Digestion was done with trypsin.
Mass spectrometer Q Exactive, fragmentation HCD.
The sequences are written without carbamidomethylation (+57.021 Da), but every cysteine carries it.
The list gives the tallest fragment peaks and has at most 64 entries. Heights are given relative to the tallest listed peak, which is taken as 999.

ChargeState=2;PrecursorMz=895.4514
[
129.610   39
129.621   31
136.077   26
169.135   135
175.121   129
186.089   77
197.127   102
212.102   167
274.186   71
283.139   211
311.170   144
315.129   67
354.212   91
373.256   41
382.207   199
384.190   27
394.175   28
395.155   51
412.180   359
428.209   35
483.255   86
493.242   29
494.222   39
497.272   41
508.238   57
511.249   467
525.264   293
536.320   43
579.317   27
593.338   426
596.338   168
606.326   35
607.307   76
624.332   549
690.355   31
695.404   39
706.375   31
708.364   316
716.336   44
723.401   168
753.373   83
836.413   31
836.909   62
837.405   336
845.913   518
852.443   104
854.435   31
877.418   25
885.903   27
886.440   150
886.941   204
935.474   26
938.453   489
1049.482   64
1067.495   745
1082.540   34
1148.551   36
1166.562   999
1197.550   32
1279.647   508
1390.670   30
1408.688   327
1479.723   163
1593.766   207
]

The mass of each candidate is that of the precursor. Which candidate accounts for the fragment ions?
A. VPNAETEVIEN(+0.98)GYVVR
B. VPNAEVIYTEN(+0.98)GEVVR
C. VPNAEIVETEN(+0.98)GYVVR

The answer is C.

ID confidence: secure
What each peak is:
* 136.077 = Y immonium
* 169.135 = a2
* 175.121 = y1
* 197.127 = b2
* 212.102 = internal PN
* 274.186 = y2
* 283.139 = internal PNA
* 311.170 = b3
* 315.129 = internal NAE
* 354.212 = a4
* 373.256 = y3
* 382.207 = b4
* 412.180 = internal PNAE
* 428.209 = internal NAEI
* 483.255 = a5
* 493.242 = b5-H2O
* 494.222 = b5-NH3
* 511.249 = b5
* 525.264 = internal PNAEI
* 536.320 = y4
* 593.338 = y5
* 596.338 = a6
* 606.326 = b6-H2O
* 607.307 = b6-NH3
* 624.332 = b6
* 695.404 = a7
* 706.375 = b7-NH3
* 708.364 = y6
* 723.401 = b7
* 836.909 = y15-H2O²⁺
* 837.405 = y7
* 845.913 = y15²⁺
* 852.443 = b8
* 886.440 = parent-H2O²⁺
* 886.941 = parent-NH3²⁺
* 935.474 = b9-H2O
* 938.453 = y8
* 1049.482 = y9-H2O
* 1067.495 = y9
* 1082.540 = b10
* 1148.551 = y10-H2O
* 1166.562 = y10
* 1197.550 = b11
* 1279.647 = y11
* 1390.670 = y12-H2O
* 1408.688 = y12
* 1479.723 = y13
* 1593.766 = y14